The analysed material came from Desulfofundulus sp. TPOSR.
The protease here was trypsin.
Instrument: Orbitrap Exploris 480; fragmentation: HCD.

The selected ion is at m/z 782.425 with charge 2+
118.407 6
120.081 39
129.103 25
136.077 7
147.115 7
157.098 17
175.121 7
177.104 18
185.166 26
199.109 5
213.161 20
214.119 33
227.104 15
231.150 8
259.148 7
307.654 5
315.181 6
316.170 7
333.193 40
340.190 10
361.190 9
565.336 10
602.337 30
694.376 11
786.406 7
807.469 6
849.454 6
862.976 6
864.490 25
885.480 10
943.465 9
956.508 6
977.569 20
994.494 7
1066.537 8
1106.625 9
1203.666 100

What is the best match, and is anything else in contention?
GVGFPELGIEFVATK 0.99

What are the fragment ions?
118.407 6 n/a
120.081 39 F immonium
129.103 25 a2
136.077 7 n/a
147.115 7 y1
157.098 17 b2
175.121 7 n/a
177.104 18 n/a
185.166 26 n/a
199.109 5 int(PE-CO)
213.161 20 n/a
214.119 33 b3
227.104 15 int(PE)
231.150 8 n/a
259.148 7 n/a
307.654 5 n/a
315.181 6 n/a
316.170 7 n/a
333.193 40 a4
340.190 10 int(PEL)
361.190 9 b4
565.336 10 y5
602.337 30 y11^2+
694.376 11 y6
786.406 7 n/a
807.469 6 y7
849.454 6 n/a
862.976 6 n/a
864.490 25 y8
885.480 10 n/a
943.465 9 n/a
956.508 6 n/a
977.569 20 y9
994.494 7 n/a
1066.537 8 n/a
1106.625 9 y10
1203.666 100 y11

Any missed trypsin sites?
No site was missed.